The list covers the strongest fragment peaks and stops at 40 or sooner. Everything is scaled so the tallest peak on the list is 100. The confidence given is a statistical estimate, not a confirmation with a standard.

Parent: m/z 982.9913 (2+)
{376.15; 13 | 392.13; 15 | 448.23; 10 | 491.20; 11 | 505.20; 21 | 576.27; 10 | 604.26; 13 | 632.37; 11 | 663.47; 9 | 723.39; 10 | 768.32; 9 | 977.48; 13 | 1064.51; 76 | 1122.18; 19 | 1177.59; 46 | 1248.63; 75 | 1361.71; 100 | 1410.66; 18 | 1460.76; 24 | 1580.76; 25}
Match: IM[Oxidation]DEVIAISSEEAIETAK 90%
PTMs: oxidation on M2; Monoisotopic mass: 1963.9660 Da; Share of listed intensity explained: 76%; Backbone bonds with an ion: 8 of 17; Measured neutral mass: 1963.968 Da
Fragment annotation:
- 376.15: b3
- 505.20: b4
- 576.27: a5
- 604.26: b5
- 632.37: y6
- 977.48: y9
- 1064.51: y10
- 1177.59: y11
- 1248.63: y12
- 1361.71: y13
- 1460.76: y14

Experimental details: Organism: Arabidopsis thaliana. The sample: strain: Col-0; time: 2.5 weeks growth; medium: soil, 16 hour photoperiod. Proteins were digested with trypsin. MS used: Q Exactive.